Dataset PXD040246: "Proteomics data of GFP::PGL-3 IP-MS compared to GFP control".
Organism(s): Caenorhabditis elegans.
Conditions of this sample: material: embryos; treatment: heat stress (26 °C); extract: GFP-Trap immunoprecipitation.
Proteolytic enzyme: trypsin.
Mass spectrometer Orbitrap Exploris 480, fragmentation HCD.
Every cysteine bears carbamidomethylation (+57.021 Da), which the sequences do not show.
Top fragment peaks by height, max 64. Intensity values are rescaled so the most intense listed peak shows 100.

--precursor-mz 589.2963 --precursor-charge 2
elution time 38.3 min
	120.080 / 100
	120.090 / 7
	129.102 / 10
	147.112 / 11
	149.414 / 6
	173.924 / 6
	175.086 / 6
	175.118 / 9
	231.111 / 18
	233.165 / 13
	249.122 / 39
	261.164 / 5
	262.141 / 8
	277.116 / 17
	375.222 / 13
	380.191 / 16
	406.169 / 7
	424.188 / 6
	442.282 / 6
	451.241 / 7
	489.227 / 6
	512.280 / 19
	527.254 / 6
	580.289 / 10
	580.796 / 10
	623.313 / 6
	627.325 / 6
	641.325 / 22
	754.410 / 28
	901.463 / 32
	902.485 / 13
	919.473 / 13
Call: EFFIEHIDK
Confidence: very high, 99%
PTMs: none
Chemical formula: C56H80N12O16
Calculated mass: 1176.5815 Da
Error: -3.0 ppm
Share of listed intensity explained: 75%
Cleavages seen: 7 of 8
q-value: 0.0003
Protein match: E1 ubiquitin-activating enzyme (uba-1, Q27481)
Assigned peaks: immonium F 120.080; y1-H2O 129.102; y1 147.112; a2 249.122; y2 262.141; b2 277.116; y3 375.222; internal-IEH 380.191; b3-H2O 406.169; b3 424.188; y7++ 451.241; y4 512.280; parent-H2O++ 580.289; parent-NH3++ 580.796; y5-H2O 623.313; y5 641.325; y6 754.410; y7 901.463